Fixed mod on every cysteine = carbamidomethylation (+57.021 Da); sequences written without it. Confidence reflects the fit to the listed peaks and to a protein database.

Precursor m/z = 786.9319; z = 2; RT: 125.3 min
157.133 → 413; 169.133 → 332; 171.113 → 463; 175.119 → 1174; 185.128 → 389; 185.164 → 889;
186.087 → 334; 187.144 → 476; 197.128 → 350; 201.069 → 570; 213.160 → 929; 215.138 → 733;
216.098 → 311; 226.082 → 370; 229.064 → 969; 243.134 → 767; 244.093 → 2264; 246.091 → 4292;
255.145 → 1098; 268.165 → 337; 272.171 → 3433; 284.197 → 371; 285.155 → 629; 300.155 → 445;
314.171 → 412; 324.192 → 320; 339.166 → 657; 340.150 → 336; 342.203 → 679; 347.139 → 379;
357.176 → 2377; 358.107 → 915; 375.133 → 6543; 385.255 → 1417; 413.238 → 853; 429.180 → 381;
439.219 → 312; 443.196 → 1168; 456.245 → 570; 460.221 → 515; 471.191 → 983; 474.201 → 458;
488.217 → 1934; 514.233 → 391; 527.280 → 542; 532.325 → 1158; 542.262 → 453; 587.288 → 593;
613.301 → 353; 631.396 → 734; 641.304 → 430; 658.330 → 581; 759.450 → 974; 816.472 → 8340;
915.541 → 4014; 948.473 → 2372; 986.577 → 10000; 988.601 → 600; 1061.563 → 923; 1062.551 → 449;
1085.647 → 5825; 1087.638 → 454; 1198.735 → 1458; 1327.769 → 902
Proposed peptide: MNELVAVGQVFLPR
Posterior probability: 0.99
Mods: none | Molecular formula: C71H117N19O19S | Error: -0.1 ppm | Explained intensity: 84% | Backbone bonds with an ion: 12 of 13 | Protein: Glutamate synthase [NADPH] large chain (gltB, Q5LLZ6) | Position in protein: 101-114 | Order not shown by the fragments: M1-N2
Labelled peaks:
  175.119 y1
  272.171 y2
  385.255 y3
  532.325 y4
  631.396 y5
  759.450 y6
  816.472 y7
  915.541 y8
  986.577 y9
  1085.647 y10
  1198.735 y11
  1327.769 y12
  246.091 b2
  375.133 b3
  488.217 b4
  587.288 b5
  255.145 y2-NH3
  229.064 b2-NH3
  358.107 b3-NH3
  471.191 b4-NH3
  347.139 a3
  460.221 a4
  171.113 internal-VA
  185.164 internal-LV-CO
  186.087 internal-GQ
  213.160 internal-LV
  215.138 internal-EL-CO
  216.098 internal-NE-CO
  226.082 internal-NE-H2O
  243.134 internal-EL
  244.093 internal-NE
  284.197 internal-LVA
  285.155 internal-VGQ
  324.192 internal-ELV-H2O
  339.166 internal-NEL-H2O
  342.203 internal-ELV
  357.176 internal-NEL
  413.238 internal-ELVA
  456.245 internal-NELV

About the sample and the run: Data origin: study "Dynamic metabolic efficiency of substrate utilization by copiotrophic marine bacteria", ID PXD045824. The study's record names Alteromonas macleodii and Ruegeria pomeroyi DSS-3. Sample conditions: strain: DSS-3; material: cells; medium: acetate. Digestion was done with trypsin. Tandem mass spectra were obtained on Orbitrap Fusion.